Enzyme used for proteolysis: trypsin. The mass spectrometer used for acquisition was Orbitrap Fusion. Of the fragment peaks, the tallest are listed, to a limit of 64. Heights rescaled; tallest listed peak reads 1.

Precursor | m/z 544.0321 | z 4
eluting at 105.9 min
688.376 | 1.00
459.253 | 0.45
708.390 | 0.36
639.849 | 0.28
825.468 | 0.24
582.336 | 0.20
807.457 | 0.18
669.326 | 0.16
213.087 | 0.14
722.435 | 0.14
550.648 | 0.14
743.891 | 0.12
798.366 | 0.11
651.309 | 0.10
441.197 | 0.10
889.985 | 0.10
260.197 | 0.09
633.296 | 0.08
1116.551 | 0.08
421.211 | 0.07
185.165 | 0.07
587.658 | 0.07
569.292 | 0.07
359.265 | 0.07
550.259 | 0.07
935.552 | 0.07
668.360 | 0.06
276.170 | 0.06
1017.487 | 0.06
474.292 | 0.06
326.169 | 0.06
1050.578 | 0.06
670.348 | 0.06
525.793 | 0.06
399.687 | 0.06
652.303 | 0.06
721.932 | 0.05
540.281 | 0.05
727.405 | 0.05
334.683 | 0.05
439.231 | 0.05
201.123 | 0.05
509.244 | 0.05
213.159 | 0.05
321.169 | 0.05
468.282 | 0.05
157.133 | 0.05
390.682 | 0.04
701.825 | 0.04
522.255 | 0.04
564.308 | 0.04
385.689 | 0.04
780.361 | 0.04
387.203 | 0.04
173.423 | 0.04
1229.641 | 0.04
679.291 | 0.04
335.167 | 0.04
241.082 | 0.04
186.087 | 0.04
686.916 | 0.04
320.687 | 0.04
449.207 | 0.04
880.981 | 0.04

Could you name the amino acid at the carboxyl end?
Lysine, written K.

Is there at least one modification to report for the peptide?
No, there is none to report.

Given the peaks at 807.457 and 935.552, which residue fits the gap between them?
Observed difference: 128.095. Matching residue: lysine (K). Residue mass: 128.095.

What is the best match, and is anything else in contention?
FKYTEEPDLDKVYADVIK
Certainty: 99%

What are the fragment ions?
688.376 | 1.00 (y12++)
459.253 | 0.45 (y12+++)
708.390 | 0.36 (y6+)
639.849 | 0.28 (y11++)
825.468 | 0.24 (n/a)
582.336 | 0.20 (y10++)
807.457 | 0.18 (y7+)
669.326 | 0.16 (b5+)
213.087 | 0.14 (int PD)
722.435 | 0.14 (n/a)
550.648 | 0.14 (n/a)
743.891 | 0.12 (y13-H2O++)
798.366 | 0.11 (b6+)
651.309 | 0.10 (b5-H2O+)
441.197 | 0.10 (int PDLD)
889.985 | 0.10 (n/a)
260.197 | 0.09 (y2+)
633.296 | 0.08 (n/a)
1116.551 | 0.08 (n/a)
421.211 | 0.07 (n/a)
185.165 | 0.07 (int VI-CO)
587.658 | 0.07 (n/a)
569.292 | 0.07 (int PDLDK)
359.265 | 0.07 (y3+)
550.259 | 0.07 (n/a)
935.552 | 0.07 (y8+)
668.360 | 0.06 (int PDLDKV)
276.170 | 0.06 (b2+)
1017.487 | 0.06 (n/a)
474.292 | 0.06 (y4+)
326.169 | 0.06 (int PDL)
1050.578 | 0.06 (y9+)
670.348 | 0.06 (n/a)
525.793 | 0.06 (y9++)
399.687 | 0.06 (b6++)
652.303 | 0.06 (b5-NH3+)
721.932 | 0.05 (n/a)
540.281 | 0.05 (b4+)
727.405 | 0.05 (n/a)
334.683 | 0.05 (n/a)
439.231 | 0.05 (b3+)
201.123 | 0.05 (n/a)
509.244 | 0.05 (n/a)
213.159 | 0.05 (int VI)
321.169 | 0.05 (n/a)
468.282 | 0.05 (y8++)
157.133 | 0.05 (n/a)
390.682 | 0.04 (b6-H2O++)
701.825 | 0.04 (n/a)
522.255 | 0.04 (int KYTE)
564.308 | 0.04 (n/a)
385.689 | 0.04 (n/a)
780.361 | 0.04 (b6-H2O+)
387.203 | 0.04 (n/a)
173.423 | 0.04 (n/a)
1229.641 | 0.04 (n/a)
679.291 | 0.04 (n/a)
335.167 | 0.04 (b5++)
241.082 | 0.04 (n/a)
186.087 | 0.04 (n/a)
686.916 | 0.04 (n/a)
320.687 | 0.04 (n/a)
449.207 | 0.04 (n/a)
880.981 | 0.04 (n/a)

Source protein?
V-type ATP synthase alpha chain (atpA, A0AA41K8W6, Enterocloster citroniae), residues 558 to 575.

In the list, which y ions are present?
y2, y3, y4, y6, y7, y8, y9, y10, y11 and y12.

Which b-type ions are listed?
b2, b3, b4, b5 and b6.